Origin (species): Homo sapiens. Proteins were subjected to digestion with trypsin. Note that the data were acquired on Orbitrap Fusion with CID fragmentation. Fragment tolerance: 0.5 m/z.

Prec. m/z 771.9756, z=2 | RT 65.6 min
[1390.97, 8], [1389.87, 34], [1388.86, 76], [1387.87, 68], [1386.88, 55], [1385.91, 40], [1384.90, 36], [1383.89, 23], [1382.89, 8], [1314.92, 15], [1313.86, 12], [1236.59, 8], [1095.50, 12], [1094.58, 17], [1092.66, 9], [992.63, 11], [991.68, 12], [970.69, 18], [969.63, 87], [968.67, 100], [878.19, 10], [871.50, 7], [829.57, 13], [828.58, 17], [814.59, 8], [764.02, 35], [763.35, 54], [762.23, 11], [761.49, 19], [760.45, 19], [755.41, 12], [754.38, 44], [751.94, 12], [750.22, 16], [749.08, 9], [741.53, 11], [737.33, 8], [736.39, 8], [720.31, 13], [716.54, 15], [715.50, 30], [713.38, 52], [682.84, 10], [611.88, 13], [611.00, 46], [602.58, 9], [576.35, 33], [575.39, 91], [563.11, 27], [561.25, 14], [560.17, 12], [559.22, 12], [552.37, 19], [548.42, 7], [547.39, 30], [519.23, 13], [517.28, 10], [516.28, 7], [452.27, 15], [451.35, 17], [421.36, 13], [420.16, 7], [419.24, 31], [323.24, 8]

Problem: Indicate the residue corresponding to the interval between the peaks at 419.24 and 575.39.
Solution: The gap is 156.15, which matches arginine (R), residue mass 156.10.

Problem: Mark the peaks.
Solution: [(451.35, "y1"), (552.37, "y2"), (715.50, "y3"), (814.59, "y4"), (871.50, "y5"), (968.67, "y6"), (563.11, "y7++"), (419.24, "b1"), (575.39, "b2"), (828.58, "b5"), (991.68, "b6"), (1092.66, "b7"), (547.39, "a2"), (763.35, "p-H2O++"), (420.16, "b1 isotope"), (576.35, "b2 isotope"), (716.54, "y3 isotope")]

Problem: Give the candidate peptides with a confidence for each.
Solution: [TMTpro]-NRPGVYTK[TMTpro]
Est. probability: 90%

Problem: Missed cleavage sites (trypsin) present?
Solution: Zero missed sites.

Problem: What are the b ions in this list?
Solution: b1, b2, b5, b6 and b7.